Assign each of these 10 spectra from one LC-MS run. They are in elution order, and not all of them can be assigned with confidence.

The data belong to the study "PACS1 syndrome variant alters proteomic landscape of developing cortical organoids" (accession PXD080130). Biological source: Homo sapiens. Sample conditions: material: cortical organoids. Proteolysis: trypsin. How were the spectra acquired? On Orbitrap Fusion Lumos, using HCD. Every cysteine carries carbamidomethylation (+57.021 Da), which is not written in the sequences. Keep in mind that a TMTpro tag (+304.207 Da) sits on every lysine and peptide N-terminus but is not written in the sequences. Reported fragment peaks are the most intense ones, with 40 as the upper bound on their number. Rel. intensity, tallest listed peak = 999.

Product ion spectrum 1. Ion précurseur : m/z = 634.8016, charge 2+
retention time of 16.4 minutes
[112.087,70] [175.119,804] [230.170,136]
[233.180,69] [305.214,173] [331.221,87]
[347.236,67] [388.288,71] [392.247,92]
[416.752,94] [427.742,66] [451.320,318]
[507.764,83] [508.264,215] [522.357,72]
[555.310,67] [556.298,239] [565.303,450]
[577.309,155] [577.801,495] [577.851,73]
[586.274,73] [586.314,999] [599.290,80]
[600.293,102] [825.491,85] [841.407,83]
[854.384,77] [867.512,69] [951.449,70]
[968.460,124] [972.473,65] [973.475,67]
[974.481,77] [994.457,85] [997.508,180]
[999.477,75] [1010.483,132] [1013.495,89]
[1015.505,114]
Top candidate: SYSS[+79.9663]ERR
Certainty: about even, 60%
Lower-ranked matches: SYS[+79.9663]SERR, about even, 40%
Matched peaks, assuming the first: 175.119 y1+, 331.221 y2+, 392.247 b1+, 555.310 b2+, 112.087 immonium R-NH3, 305.214 whole tag

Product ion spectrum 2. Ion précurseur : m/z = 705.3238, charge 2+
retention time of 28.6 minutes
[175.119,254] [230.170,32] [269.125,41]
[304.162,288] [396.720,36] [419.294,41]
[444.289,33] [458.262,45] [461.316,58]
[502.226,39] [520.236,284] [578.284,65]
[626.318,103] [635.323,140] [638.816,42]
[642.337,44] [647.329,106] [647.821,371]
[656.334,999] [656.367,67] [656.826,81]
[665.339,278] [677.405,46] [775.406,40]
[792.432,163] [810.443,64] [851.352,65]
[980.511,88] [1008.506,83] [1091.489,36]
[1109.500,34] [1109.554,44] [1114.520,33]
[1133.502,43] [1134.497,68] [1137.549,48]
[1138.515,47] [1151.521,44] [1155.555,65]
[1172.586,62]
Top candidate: RFS[+79.9663]DSEER
Certainty: almost certain, 99%
PTMs: phosphorylation on S3 | Backbone bonds with an ion: 4 of 7 | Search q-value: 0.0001
Matched peaks: 175.119 y1+, 304.162 y2+, 520.236 y4+, 461.316 b1+, 502.226 y4-H2O+, 851.352 y7-H3PO4+, 677.405 b3-H3PO4+, 792.432 b4-H3PO4+, 396.720 b4-H3PO4++, 1008.506 b6-H3PO4+, 1137.549 b7-H3PO4+, 656.334 parent-H3PO4++

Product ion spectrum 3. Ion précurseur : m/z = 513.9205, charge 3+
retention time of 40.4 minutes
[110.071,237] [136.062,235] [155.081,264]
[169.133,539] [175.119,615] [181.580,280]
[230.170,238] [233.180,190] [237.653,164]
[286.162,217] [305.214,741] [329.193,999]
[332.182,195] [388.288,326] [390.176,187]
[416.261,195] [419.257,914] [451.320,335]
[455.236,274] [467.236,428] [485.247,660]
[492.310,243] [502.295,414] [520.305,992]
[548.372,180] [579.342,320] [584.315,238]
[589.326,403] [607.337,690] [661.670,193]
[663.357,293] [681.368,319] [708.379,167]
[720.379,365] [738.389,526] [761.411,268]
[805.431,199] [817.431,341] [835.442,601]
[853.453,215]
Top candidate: NTSPGPVSS[+79.9663]PGR
Certainty: highly likely, 90%
Lower-ranked matches: NTSPGPVS[+79.9663]SPGR, less likely, 5%
PTMs: phosphorylation on S9 | Backbone bonds with an ion: 6 of 11
Matched peaks, assuming the first: 175.119 y1+, 329.193 y3+, 390.176 y7++, 419.257 b1+, 520.305 b2+, 607.337 b3+, 761.411 b5+, 485.247 y5-H3PO4+, 584.315 y6-H3PO4+, 681.368 y7-H3PO4+, 738.389 y8-H3PO4+, 835.442 y9-H3PO4+, 502.295 b2-H2O+, 589.326 b3-H2O+, 492.310 a2+, 579.342 a3+, 155.081 int PG, 305.214 whole tag

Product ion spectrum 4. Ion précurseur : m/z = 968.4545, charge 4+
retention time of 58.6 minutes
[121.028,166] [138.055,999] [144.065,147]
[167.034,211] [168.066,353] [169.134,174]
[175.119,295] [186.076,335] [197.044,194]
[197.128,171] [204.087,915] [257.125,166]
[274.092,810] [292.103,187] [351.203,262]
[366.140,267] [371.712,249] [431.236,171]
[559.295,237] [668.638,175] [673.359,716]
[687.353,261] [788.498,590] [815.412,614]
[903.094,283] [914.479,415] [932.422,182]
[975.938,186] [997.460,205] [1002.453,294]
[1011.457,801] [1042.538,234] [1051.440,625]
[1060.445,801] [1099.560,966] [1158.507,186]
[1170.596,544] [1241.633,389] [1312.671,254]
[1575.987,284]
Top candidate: GGAGGS[+79.9663]PGSSSGSGSSREDSAPVATAAAAGQVQQQQQR
Certainty: highly likely, 85%
PTMs: phosphorylation on S6 | Backbone bonds with an ion: 13 of 37
Matched peaks: 175.119 y1+, 431.236 y3+, 559.295 y4+, 687.353 y5+, 815.412 y6+, 914.479 y7+, 1042.538 y8+, 1099.560 y9+, 1170.596 y10+, 1241.633 y11+, 1312.671 y12+, 1060.445 b21++, 1158.507 b23++, 673.359 b6-H3PO4+, 932.422 b19-H3PO4++, 975.938 b20-H3PO4++, 1011.457 b21-H3PO4++, 1051.440 b21-H2O++, 169.134 int PV-CO, 197.128 int PV, 257.125 int QQ

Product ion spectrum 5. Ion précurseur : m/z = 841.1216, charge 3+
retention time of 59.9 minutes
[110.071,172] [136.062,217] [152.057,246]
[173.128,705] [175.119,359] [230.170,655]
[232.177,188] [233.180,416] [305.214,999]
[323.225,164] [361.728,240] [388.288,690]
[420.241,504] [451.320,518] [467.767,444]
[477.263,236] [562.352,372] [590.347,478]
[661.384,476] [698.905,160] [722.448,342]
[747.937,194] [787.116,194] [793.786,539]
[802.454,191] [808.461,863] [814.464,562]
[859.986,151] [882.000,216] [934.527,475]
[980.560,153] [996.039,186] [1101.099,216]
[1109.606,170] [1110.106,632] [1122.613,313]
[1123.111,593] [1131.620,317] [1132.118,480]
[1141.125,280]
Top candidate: DGLAPEKTS[+79.9663]PDRDK
Certainty: highly likely, 95%
PTMs: phosphorylation on S9 | Backbone bonds with an ion: 7 of 13
Matched peaks: 451.320 y1+, 722.448 y3+, 361.728 y3++, 934.527 y5+, 467.767 y5++, 420.241 b1+, 477.263 b2+, 590.347 b3+, 661.384 b4+, 882.000 y10-H3PO4++, 562.352 a3+, 808.461 parent-H3PO4+++, 305.214 whole tag

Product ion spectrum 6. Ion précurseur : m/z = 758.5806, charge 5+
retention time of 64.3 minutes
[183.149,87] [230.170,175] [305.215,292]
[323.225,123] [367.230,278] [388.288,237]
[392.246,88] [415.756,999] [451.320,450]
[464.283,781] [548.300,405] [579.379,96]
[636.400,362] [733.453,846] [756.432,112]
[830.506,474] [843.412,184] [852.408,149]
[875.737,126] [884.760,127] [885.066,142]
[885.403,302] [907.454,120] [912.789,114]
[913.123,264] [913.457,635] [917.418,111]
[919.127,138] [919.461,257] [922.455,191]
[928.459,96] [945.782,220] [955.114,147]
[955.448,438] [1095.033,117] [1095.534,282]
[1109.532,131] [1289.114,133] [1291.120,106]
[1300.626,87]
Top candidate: SSS[+79.9663]PAGETEGDREPQARPGEGTAPLPPPGQK
Certainty: more likely than not, 70%
Lower-ranked matches: SS[+79.9663]SPAGETEGDREPQARPGEGTAPLPPPGQK, less likely, 20%
Matched peaks, assuming the first: 451.320 y1+, 579.379 y2+, 636.400 y3+, 733.453 y4+, 367.230 y4++, 830.506 y5+, 415.756 y5++, 464.283 y6++, 392.246 b1+, 548.300 b3-H3PO4+, 305.215 whole tag

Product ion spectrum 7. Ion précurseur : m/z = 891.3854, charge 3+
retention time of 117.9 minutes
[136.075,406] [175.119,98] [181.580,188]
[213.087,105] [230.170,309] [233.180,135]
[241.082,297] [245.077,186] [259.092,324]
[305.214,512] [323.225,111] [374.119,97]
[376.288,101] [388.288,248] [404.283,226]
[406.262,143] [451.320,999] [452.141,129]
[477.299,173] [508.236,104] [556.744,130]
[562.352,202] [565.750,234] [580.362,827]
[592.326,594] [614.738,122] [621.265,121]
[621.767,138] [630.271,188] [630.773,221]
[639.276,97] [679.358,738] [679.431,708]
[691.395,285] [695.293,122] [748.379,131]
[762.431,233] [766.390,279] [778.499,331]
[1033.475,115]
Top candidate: TADSSS[+79.9663]S[+79.9663]EDEEEYVVEK
Certainty: about even, 60%
Lower-ranked matches: TADSSS[+79.9663]SEDEEEY[+79.9663]VVEK, less likely, 15%; TADSSSS[+79.9663]EDEEEY[+79.9663]VVEK, less likely, 15%
Matched peaks, assuming the first: 451.320 y1+, 580.362 y2+, 679.431 y3+, 778.499 y4+, 406.262 b1+, 477.299 b2+, 592.326 b3+, 679.358 b4+, 766.390 b5+, 562.352 y2-H2O+, 748.379 b5-H2O+, 241.082 int EE-H2O, 245.077 int ED, 259.092 int EE, 374.119 int EDE, 136.075 immonium Y, 305.214 whole tag

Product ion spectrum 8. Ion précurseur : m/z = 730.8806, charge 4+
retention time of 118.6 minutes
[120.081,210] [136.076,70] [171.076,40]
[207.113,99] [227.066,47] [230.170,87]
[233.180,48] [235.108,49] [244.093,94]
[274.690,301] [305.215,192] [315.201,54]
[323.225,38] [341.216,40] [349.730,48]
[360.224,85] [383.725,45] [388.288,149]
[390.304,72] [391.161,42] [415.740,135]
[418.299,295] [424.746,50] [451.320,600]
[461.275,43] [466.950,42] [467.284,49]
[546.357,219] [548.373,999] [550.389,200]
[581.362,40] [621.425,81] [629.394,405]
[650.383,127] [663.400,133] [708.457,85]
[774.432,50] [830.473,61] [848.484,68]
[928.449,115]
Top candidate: LQT[+79.9663]PGGGSKTS[+79.9663]LSFQDPK
Certainty: less likely, 25%
Lower-ranked matches: LQT[+79.9663]PGGGSKTSLS[+79.9663]FQDPK, less likely, 25%; LQT[+79.9663]PGGGS[+79.9663]KTSLSFQDPK, less likely, 20%; LQT[+79.9663]PGGGSKT[+79.9663]SLSFQDPK, less likely, 15%
Matched peaks, assuming the first: 451.320 y1+, 548.373 y2+, 274.690 y2++, 663.400 y3+, 418.299 b1+, 546.357 b2+, 774.432 y4-NH3+, 629.394 b3-H3PO4+, 390.304 a1+, 207.113 int SF-CO, 235.108 int SF, 244.093 int QD, 391.161 int FQD, 120.081 immonium F, 305.215 whole tag

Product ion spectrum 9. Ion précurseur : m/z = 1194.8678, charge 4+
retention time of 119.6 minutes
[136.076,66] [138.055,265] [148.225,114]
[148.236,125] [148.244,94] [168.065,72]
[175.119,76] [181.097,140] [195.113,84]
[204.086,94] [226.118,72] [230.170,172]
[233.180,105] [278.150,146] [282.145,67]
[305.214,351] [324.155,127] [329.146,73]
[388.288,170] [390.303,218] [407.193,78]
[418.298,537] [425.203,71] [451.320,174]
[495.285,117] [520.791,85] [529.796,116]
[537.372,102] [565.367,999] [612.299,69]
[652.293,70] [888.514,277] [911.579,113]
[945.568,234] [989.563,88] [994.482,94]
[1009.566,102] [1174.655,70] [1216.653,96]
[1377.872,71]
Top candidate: IFPPETS[+79.9663]ASVAATPPPSTASAPAAVNSSASADKPLSNM[+15.9949]K
Certainty: less likely, 35%
Lower-ranked matches: IFPPETSASVAAT[+79.9663]PPPSTASAPAAVNSSASADKPLSNM[+15.9949]K, less likely, 5%; IFPPETSAS[+79.9663]VAATPPPSTASAPAAVNSSASADKPLSNM[+15.9949]K, less likely, 5%
Matched peaks, assuming the first: 451.320 y1+, 1009.566 y6+, 418.298 b1+, 565.367 b2+, 888.514 b5+, 989.563 b6+, 945.568 y6-CH4SO+, 1377.872 y7-CH4SO+, 1216.653 b9-H3PO4+, 390.303 a1+, 537.372 a2+, 195.113 int PP, 282.145 int PPS, 324.155 int PPE, 425.203 int PPET, 305.214 whole tag

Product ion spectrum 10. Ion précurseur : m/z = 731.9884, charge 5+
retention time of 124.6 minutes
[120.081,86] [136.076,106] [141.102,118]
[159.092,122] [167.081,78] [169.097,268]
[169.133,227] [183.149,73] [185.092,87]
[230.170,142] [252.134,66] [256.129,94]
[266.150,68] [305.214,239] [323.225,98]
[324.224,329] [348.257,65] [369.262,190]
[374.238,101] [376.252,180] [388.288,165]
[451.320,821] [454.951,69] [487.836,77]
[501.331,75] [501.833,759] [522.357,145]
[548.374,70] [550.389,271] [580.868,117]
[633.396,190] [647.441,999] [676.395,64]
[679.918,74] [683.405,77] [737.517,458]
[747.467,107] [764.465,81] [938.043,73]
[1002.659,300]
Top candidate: KPPAPPS[+79.9663]PVQSQSPSTNWS[+79.9663]PAVPVK
Certainty: about even, 45%
Lower-ranked matches: KPPAPPS[+79.9663]PVQSQS[+79.9663]PSTNWSPAVPVK, less likely, 25%; KPPAPPS[+79.9663]PVQS[+79.9663]QSPSTNWSPAVPVK, less likely, 5%; KPPAPPS[+79.9663]PVQSQSPS[+79.9663]TNWSPAVPVK, less likely, 5%
Matched peaks, assuming the first: 451.320 y1+, 550.389 y2+, 647.441 y3+, 324.224 y3++, 737.517 b1+, 369.262 b1++, 1002.659 b4+, 501.833 b4++, 633.396 b7-H3PO4++, 141.102 int PA-CO, 167.081 int SP-H2O, 169.097 int PA, 185.092 int SP, 266.150 int PPA, 159.092 immonium W, 305.214 whole tag